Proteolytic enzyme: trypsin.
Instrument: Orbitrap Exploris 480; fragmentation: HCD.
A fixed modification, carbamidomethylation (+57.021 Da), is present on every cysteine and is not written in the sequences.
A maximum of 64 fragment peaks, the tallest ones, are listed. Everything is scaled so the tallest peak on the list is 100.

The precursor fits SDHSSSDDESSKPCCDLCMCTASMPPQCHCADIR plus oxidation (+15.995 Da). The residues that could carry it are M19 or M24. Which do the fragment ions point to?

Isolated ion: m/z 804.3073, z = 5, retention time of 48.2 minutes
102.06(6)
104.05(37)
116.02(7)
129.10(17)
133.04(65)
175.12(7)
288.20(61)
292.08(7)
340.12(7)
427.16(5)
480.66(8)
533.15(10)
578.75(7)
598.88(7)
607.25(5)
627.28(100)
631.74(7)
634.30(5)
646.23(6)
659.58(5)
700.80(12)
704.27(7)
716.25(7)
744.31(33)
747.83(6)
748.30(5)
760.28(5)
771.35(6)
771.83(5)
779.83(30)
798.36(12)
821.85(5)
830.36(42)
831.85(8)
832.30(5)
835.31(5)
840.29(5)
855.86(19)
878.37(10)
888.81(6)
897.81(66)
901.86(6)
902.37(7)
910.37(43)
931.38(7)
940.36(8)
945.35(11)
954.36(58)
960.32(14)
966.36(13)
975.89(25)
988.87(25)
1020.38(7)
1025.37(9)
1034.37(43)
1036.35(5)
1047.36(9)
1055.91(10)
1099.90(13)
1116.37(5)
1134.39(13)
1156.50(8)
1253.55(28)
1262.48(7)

Ion evidence (y12 2+ at 744.31, y14 2+ at 830.36 and y15 2+ at 910.37) fits M24, not M19. The modification resides on M24; written in full, SDHSSSDDESSKPCCDLCMCTASM[Oxidation]PPQCHCADIR.

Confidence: secure
Matched peaks: {"102.06": "imm. E", "104.05": "imm. M", "133.04": "imm. C(cam)", "175.12": "y1", "288.20": "y2", "292.08": "int. CM", "340.12": "b3", "427.16": "b4", "480.66": "b9 2+", "533.15": "int. PCCD", "578.75": "y9 2+", "598.88": "b16 3+", "607.25": "y15 3+", "627.28": "y10 2+", "631.74": "b12 2+", "634.30": "y5", "646.23": "int. PCCDL", "700.80": "y11 2+", "704.27": "y17 3+", "716.25": "b7", "744.31": "y12 2+", "747.83": "y13-CH4SO 2+", "760.28": "b14 2+", "771.35": "y6", "779.83": "y13 2+", "798.36": "y14-CH4SO 2+", "821.85": "y14-NH3 2+", "830.36": "y14 2+", "840.29": "b15 2+", "878.37": "y15-CH4SO 2+", "888.81": "b16-H2O 2+", "897.81": "b16 2+", "901.86": "y15-NH3 2+", "910.37": "y15 2+", "931.38": "y7", "945.35": "b17-H2O 2+", "954.36": "b17 2+", "960.32": "b9", "975.89": "y16 2+", "1025.37": "b18-H2O 2+", "1034.37": "b18 2+", "1047.36": "b10", "1055.91": "y17 2+", "1099.90": "b19 2+", "1116.37": "b11-H2O", "1134.39": "b11", "1156.50": "y9", "1253.55": "y10", "1262.48": "b12"}